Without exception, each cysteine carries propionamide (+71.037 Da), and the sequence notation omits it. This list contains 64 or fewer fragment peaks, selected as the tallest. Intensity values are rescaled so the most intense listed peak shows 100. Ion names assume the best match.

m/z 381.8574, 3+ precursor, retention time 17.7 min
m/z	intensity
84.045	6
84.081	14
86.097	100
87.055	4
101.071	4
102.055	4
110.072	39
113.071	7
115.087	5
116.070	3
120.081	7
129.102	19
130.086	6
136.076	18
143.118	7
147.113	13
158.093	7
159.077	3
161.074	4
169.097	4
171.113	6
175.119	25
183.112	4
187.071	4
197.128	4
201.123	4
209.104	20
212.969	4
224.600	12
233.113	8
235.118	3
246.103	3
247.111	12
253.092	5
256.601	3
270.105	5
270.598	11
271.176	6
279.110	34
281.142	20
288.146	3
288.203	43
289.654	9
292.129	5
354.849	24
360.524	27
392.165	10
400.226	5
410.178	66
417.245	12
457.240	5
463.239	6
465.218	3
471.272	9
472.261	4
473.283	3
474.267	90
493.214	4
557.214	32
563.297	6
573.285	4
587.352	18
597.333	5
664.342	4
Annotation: 175.119 y(1)+, 288.203 y(2)+, 417.245 y(3)+, 474.267 y(4)+, 587.352 y(5)+, 209.104 b(2)+, 410.178 b(4)+, 557.214 b(5)+, 279.110 b(5)++, 158.093 y(1)-NH3+, 271.176 y(2)-NH3+, 457.240 y(4)-NH3+, 392.165 b(4)-H2O+, 493.214 b(5)-CH4SO+, 270.105 b(5)-H2O++, 270.598 b(5)-NH3++, 360.524 precursor-CH4SO+++, 143.118 int(LG-CO), 159.077 int(AS), 171.113 int(LG), 187.071 int(GE), 84.045 immonium E-H2O, 86.097 immonium L/I, 87.055 immonium N, 102.055 immonium E, 110.072 immonium H
Top candidate: HASNM(ox)LGELR [very high]
Modifications: oxidation on M5
Elemental formula: C46H78N16O16S
Mass error: +0.1 ppm
Source protein: Vacuolar protein sorting-associated protein 35 (VPS35, Q2HJG5)
Protein positions: 45-54
Observed mass: 1142.550 Da
Order taken from the database: H1-A2, S3-N4

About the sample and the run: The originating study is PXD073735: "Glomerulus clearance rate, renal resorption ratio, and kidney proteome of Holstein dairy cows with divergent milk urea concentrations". Organism(s): Bos taurus. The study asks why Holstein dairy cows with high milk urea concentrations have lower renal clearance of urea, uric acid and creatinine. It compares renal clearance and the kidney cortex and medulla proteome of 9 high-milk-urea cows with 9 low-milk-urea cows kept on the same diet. Experimental condition: strain: German Holstein; material: kidney cortex and medulla; medium: total mixed ration, 15% crude protein. Digest: trypsin. Instrument = Q Exactive HF.